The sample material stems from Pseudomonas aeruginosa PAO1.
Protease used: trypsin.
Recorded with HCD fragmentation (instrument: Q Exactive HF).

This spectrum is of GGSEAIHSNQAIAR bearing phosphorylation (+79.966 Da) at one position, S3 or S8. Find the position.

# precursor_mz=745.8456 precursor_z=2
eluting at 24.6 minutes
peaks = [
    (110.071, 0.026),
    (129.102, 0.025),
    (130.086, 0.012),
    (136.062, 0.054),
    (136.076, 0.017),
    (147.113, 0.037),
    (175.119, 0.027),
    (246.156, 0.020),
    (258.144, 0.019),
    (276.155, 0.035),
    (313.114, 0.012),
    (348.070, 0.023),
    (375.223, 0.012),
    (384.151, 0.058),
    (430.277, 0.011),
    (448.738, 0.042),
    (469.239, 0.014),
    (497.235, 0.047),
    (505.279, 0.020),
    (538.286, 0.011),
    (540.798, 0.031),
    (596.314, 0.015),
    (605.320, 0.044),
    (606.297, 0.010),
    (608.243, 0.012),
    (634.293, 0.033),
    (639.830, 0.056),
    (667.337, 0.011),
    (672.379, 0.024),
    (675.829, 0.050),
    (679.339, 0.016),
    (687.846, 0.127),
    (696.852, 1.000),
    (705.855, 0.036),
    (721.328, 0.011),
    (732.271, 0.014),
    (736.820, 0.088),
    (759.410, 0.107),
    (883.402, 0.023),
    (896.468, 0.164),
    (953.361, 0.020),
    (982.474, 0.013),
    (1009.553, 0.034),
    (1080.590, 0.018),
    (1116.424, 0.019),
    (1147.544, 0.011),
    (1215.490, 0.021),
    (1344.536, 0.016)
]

Localized to S3: GGS[Phospho]EAIHSNQAIAR. The assignment to S3 agrees with y11++ at 605.320, y7+ at 759.410 and y8+ at 896.468, while the assignment to S8 does not.

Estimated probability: 99%
Fragment assignments: y1+ 175.119 | y2+ 246.156 | y4+ 430.277 | y6+ 672.379 | y7+ 759.410 | y8+ 896.468 | y8++ 448.738 | y9+ 1009.553 | y9++ 505.279 | y10+ 1080.590 | y10++ 540.798 | y11++ 605.320 | b7+ 732.271 | y11-H2O++ 596.314 | y12-H3PO4++ 639.830 | b4-H3PO4+ 313.114 | b5-H3PO4+ 384.151 | b6-H3PO4+ 497.235 | b7-H3PO4+ 634.293 | b8-H3PO4+ 721.328 | b12-H3PO4+ 1147.544 | parent-H3PO4++ 696.852 | imm H 110.071